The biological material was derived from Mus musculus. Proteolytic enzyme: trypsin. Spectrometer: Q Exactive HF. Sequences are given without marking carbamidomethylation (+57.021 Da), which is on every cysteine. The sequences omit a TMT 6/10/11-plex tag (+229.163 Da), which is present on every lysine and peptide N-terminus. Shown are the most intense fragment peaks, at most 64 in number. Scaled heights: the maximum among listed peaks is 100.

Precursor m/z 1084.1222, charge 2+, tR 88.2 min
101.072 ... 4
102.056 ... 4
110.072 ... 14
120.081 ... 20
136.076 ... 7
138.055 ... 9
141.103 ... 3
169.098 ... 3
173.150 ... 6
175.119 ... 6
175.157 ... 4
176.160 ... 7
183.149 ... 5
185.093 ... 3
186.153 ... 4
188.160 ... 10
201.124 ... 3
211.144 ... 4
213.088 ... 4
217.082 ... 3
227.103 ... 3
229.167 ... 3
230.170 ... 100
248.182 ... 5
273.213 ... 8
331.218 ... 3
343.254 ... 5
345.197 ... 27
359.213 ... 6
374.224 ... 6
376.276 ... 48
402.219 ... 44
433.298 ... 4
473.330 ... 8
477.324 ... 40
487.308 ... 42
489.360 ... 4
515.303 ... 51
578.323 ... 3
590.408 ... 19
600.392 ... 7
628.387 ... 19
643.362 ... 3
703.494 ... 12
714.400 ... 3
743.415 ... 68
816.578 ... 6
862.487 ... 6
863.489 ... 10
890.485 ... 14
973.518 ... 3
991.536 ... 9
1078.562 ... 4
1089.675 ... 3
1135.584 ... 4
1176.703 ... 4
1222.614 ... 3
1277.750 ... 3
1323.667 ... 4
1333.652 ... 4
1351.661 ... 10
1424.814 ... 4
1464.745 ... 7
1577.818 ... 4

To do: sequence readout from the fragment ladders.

Neutral mass 2166.230 Da (precursor m/z 1084.1222, 2+).

y series, C-terminal end first, starting from the mass of water plus a proton (19.018):
y1 376.276: +357.258 = K(+229.16)
y2 477.324: +101.048 = T
y3 590.408: +113.084 = L/I
y4 703.494: +113.086 = L/I
y5 816.578: +113.084 = L/I
y? 1089.675: +273.097 = perhaps C(+57.02) + L/I, or S + W (order unknown)
y? 1176.703: +87.028 = S
y? 1277.750: +101.047 = T
y? 1424.814: +147.064 = F
MH+ exceeds the last y ion by 742.42, corresponding to residues not identified by this step

With a proton (1.007) as the starting point, the b ladder from the N-terminus reads:
b1 345.197: +344.190 = D with the terminal +229.16
b2 402.219: +57.022 = G
b3 515.303: +113.084 = L/I
b4 628.387: +113.084 = L/I
b5 743.415: +115.028 = D
b6 890.485: +147.070 = F
b7 991.536: +101.051 = T
b8 1078.562: +87.026 = S
b9 1135.584: +57.022 = G
b10 1222.614: +87.030 = S
b11 1351.661: +129.047 = E
b12 1464.745: +113.084 = L/I
b13 1577.818: +113.073 = L/I
Last b ion to MH+ minus water: 571.41 = residues not identified by this step

Peptide: DGIIDFTSGSELLITK | calculated mass: 2166.219 Da. The ladders do not distinguish L from I.

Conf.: near certain
Identified fragments: imm E at 102.06, imm F at 120.08, int(SE) at 217.08, whole tag at 230.17, b(1) at 345.20, a(2) at 374.22, y(1) at 376.28, b(2) at 402.22, y(2) at 477.32, a(3) at 487.31, b(3) at 515.30, y(3) at 590.41, a(4) at 600.39, b(4) at 628.39, y(4) at 703.49, b(5) at 743.42, y(5) at 816.58, a(6) at 862.49, b(6) at 890.49, b(7)-H2O at 973.52, b(7) at 991.54, b(8) at 1078.56, y(8) at 1089.68, b(9) at 1135.58, y(9) at 1176.70, b(10) at 1222.61, y(10) at 1277.75, a(11) at 1323.67, b(11)-H2O at 1333.65, b(11) at 1351.66, y(11) at 1424.81, b(12) at 1464.75, b(13) at 1577.82